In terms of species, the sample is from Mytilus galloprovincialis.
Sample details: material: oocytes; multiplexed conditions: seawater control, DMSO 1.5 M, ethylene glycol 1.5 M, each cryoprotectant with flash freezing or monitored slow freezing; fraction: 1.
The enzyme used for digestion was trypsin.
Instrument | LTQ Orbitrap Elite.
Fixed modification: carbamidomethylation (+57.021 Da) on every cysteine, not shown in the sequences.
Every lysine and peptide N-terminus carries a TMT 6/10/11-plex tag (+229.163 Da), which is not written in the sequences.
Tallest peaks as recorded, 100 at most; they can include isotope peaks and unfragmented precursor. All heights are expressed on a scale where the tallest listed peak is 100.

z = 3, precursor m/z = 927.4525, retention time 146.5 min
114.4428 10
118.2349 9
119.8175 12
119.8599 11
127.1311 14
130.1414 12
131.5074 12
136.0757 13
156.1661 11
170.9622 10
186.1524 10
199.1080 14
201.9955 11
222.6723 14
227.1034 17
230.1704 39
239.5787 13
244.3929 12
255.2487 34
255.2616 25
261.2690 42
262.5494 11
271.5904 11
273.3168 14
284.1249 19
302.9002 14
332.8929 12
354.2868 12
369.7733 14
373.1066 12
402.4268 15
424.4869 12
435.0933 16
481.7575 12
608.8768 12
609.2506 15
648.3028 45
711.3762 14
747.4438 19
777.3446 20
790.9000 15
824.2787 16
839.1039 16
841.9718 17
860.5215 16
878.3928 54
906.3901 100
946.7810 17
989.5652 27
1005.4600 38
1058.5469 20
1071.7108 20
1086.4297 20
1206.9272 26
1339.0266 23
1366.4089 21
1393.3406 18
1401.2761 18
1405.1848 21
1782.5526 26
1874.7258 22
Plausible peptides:
1. SSEDEEVPEGADGPYELKEEL: 90%
Monoisotopic mass: 2779.3329 Da | Error: +1.0 ppm | Backbone bonds with an ion: 8 of 20 | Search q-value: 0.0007 | From protein: Selenoprotein F/M domain-containing protein (MGAL_10B046878, A0A8B6G4G0)
Explained peaks: y_4+ (747.4438), y_5+ (860.5215), y_6+ (989.5652), y_10++ (711.3762), b_4+ (648.3028), b_5+ (777.3446), b_6+ (906.3901), b_7+ (1005.4600), a_6+ (878.3928), int. PEG (284.1249), Y immonium (136.0757), cleaved tag (230.1704), tag reporter (127.1311), tag reporter (130.1414)